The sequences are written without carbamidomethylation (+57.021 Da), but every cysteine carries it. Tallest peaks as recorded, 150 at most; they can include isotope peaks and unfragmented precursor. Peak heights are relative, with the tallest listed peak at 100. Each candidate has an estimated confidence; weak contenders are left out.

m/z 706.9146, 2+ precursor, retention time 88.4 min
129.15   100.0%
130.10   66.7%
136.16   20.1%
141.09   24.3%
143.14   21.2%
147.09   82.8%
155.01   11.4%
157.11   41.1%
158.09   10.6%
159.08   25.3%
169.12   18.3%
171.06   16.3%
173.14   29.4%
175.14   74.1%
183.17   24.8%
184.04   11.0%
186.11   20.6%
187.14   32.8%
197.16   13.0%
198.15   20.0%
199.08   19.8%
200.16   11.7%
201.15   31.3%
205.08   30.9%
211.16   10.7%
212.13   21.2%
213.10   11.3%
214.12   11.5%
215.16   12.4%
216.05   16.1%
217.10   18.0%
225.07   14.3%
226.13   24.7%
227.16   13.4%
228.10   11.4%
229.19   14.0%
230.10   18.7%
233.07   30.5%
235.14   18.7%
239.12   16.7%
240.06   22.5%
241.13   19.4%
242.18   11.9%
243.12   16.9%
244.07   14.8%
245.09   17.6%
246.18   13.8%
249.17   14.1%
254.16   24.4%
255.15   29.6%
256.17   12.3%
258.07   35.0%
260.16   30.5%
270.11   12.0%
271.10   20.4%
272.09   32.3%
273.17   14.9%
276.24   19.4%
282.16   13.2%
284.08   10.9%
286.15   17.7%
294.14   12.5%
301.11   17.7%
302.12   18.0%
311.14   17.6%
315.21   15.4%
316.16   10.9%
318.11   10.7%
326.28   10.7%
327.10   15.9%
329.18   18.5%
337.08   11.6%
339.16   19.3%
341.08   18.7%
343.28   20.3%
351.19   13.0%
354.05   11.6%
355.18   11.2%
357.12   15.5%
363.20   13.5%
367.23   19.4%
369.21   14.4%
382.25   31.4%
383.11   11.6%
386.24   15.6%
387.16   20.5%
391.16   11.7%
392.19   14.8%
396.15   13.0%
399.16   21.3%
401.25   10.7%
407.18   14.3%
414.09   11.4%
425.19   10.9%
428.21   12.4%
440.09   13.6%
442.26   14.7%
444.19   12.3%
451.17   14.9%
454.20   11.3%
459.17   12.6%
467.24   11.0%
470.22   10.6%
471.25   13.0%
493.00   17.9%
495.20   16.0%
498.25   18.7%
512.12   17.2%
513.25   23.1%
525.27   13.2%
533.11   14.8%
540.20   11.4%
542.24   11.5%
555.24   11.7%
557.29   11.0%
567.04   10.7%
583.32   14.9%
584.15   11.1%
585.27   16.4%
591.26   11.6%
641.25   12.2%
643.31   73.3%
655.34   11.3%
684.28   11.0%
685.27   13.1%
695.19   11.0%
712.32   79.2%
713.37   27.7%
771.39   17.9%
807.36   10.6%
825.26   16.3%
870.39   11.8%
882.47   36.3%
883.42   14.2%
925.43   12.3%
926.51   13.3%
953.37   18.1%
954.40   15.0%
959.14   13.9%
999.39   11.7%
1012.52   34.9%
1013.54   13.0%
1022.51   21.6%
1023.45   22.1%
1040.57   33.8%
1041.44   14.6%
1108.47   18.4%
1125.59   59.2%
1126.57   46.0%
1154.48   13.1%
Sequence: NRQIAEIGASLIK
Match confidence: 99%
Competing matches: none
Modifications: none
Elemental formula: C61H109N19O19
Monoisotopic mass: 1411.8147 Da
Error: -0.0 ppm
Intensity explained: 20%
Backbone bonds with an ion: 8 of 12
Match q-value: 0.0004
From protein: Beta-lactamase (blaTEM-1, Q4AE67)
Observed mass: 1411.815 Da
Order not fixed by the main ion series: N1-R2, I4-A5, I7-G8, A9-S10
Peak labels: {"129.15": "y1-H2O", "147.09": "y1", "243.12": "a2 or y2-NH3", "254.16": "b2-NH3", "260.16": "y2", "271.10": "b2", "382.25": "b3-NH3", "383.11": "b3-NH3 isotope", "399.16": "b3", "495.20": "b4-NH3", "583.32": "b5", "712.32": "b6", "713.37": "b6 isotope", "882.47": "b8", "883.42": "b8 isotope", "1022.51": "b10-H2O", "1040.57": "b10", "1041.44": "b10 isotope"}

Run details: Sampled organism(s): Escherichia coli. The study compares the proteome of an ancestral methanol-dependent Escherichia coli strain (BW25113 ΔfrmA ΔtpiA expressing mdh, hps and phi) grown on methanol plus pyruvate with that of an evolved synthetic methylotroph grown on methanol alone. Five biological replicate cultures per strain were harvested at mid-exponential phase and analysed by label-free proteomics. Sample details: material: cells. The protease here was trypsin. What were the spectra measured on? Orbitrap Fusion Lumos. The fragment scans are low resolution (about ±0.5 m/z).